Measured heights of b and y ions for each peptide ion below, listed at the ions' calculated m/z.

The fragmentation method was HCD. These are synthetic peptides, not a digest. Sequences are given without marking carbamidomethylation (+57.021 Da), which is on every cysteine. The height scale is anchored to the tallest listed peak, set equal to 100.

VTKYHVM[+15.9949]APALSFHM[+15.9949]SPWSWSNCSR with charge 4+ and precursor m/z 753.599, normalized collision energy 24
1266.532(13) y10, 1179.500(19) y9, 1102.027(21) b19++, 1068.973(9) y18++, 1058.511(19) b18++, 1033.454(34) y17++
984.928(7) y16++, 971.440(33) y24+++, 965.471(12) b17++, 946.482(11) b8, 937.758(35) y23+++, 916.945(14) b16++
896.368(41) y7, 895.060(10) y22+++, 892.867(7) y14++, 809.336(51) y6, 775.817(7) y12++, 735.020(24) b19+++
731.382(15) b13++, 706.010(20) b18+++, 689.305(21) y17+++, 629.341(17) b5, 623.257(100) y5, 614.331(7) b11++
611.632(49) b16+++, 590.254(18) y9++, 582.622(39) b15+++, 557.789(15) b10++, 536.225(37) y4, 533.610(13) b14+++
522.271(8) b9++, 473.744(42) b8++, 448.688(10) y7++, 438.226(23) b7++, 422.182(9) y3, 405.172(28) y6++
364.708(6) b6++, 312.132(10) y5++, 262.151(5) y2, 201.123(26) b2, 175.119(9) y1

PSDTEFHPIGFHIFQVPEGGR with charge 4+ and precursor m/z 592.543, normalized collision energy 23
1228.563(1) b11, 1002.537(3) y9, 926.954(8) b16++, 889.453(23) y8, 877.420(7) b15++, 814.337(11) b7
813.391(6) b14++, 777.415(34) y14++, 757.371(40) y20+++, 742.384(27) y7, 739.857(11) b13++, 728.888(3) y13++
728.360(19) y19+++, 693.671(1) b18+++, 690.018(4) y18+++, 683.315(34) b12++, 677.278(4) b6, 672.346(5) y12++
618.305(56) b16+++, 614.785(3) b11++, 614.326(26) y6, 613.321(15) y16+++, 585.283(81) b15+++, 564.299(1) y15+++
542.596(24) b14+++, 530.209(9) b5, 518.612(19) y14+++, 515.257(100) y5, 512.740(1) b9++, 501.772(4) y9++
493.574(25) b13+++, 455.879(21) b12+++, 445.230(7) y8++, 418.204(3) y4, 407.672(22) b7++, 401.167(1) b4
307.666(1) y6++, 300.119(3) b3, 289.162(5) y3, 258.132(25) y5++, 185.092(6) b2

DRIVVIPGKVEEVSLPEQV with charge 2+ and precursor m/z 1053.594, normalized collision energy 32
978.609(7) b9, 850.515(7) b8, 793.493(2) b7, 717.919(2) b13++, 696.440(100) b6, 603.864(2) b11++
585.324(7) y5, 583.356(50) b5, 539.343(5) b10++, 484.288(12) b4, 472.240(68) y4, 385.219(4) b3
375.187(6) y3, 272.135(10) b2, 246.145(45) y2, 118.086(4) y1

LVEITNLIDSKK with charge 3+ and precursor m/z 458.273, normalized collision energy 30
1031.609(15) y9, 918.525(99) y8, 817.478(44) y7, 783.461(8) b7, 703.435(40) y6, 670.377(16) b6
630.364(38) y11++, 590.351(100) y5, 580.830(65) y10++, 556.334(6) b5, 516.308(28) y9++, 477.267(95) y4
459.766(43) y8++, 455.286(6) b4, 409.243(6) y7++, 362.240(35) y3, 342.202(26) b3, 295.679(6) y5++
275.208(12) y2, 213.160(71) b2, 147.113(40) y1

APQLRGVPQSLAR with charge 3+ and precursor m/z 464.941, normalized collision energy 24
827.473(2) y8, 722.431(53) b7, 671.383(53) y6, 661.389(30) y12++, 623.362(3) b6, 574.333(18) b11++
574.331(18) y5, 548.833(31) y10++, 517.791(2) b10++, 492.291(7) y9++, 474.275(8) b9++, 446.272(32) y4
410.245(5) b8++, 410.240(5) b4, 361.719(31) b7++, 359.240(6) y3, 336.195(81) y6++, 297.156(2) b3
283.674(2) b5++, 246.156(3) y2, 175.119(21) y1, 169.097(100) b2

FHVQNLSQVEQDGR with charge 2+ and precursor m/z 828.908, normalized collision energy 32
1372.682(75) y12, 1273.613(55) y11, 1145.555(29) y10, 918.428(30) y8, 475.226(17) y4, 384.203(29) b3
285.135(100) b2, 232.140(27) y2, 175.119(11) y1

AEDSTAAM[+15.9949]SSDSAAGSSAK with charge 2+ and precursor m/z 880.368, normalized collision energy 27
1455.554(2) b16, 1311.500(5) b14, 1256.542(35) y14, 1240.463(3) b13, 1185.505(91) y13, 1169.426(3) b12
1114.468(71) y12, 1082.394(4) b11, 967.433(100) y11, 793.369(20) y9, 678.342(22) y8, 646.268(25) b7
628.775(2) y14++, 593.256(5) y13++, 591.310(16) y7, 575.231(30) b6, 557.738(4) y12++, 520.273(37) y6
504.194(19) b5, 449.235(45) y5, 403.146(4) b4, 392.214(13) y4, 316.114(9) b3, 305.182(21) y3
218.150(10) y2, 201.087(4) b2, 147.113(8) y1

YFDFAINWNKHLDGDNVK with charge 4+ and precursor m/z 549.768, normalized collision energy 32
1139.580(7) y10, 1025.537(7) y9, 943.463(11) y16++, 897.442(31) y8, 885.950(22) y15++, 812.416(71) y14++
776.897(56) y13++, 760.384(28) y7, 720.355(100) y12++, 678.334(35) y17+++, 663.333(41) y11++, 650.311(6) b10++
647.299(48) y6, 644.271(7) b5, 629.311(49) y16+++, 590.969(38) y15+++, 573.234(4) b4, 570.294(21) y10++
541.946(26) y14+++, 532.273(47) y5, 518.267(19) y13+++, 513.272(9) y9++, 480.572(9) y12+++, 475.251(25) y4
449.225(10) y8++, 426.166(19) b3, 360.224(29) y3, 311.139(25) b2, 246.181(10) y2, 147.113(51) y1

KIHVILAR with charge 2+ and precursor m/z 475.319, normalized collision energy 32
821.536(13) y7, 775.519(1) b7, 708.452(52) y6, 704.482(1) b6, 591.398(1) b5, 571.393(52) y5
478.314(3) b4, 472.324(45) y4, 411.271(8) y7++, 379.245(6) b3, 359.240(7) y3, 354.729(100) y6++
246.156(3) y2, 242.186(3) b2, 175.119(10) y1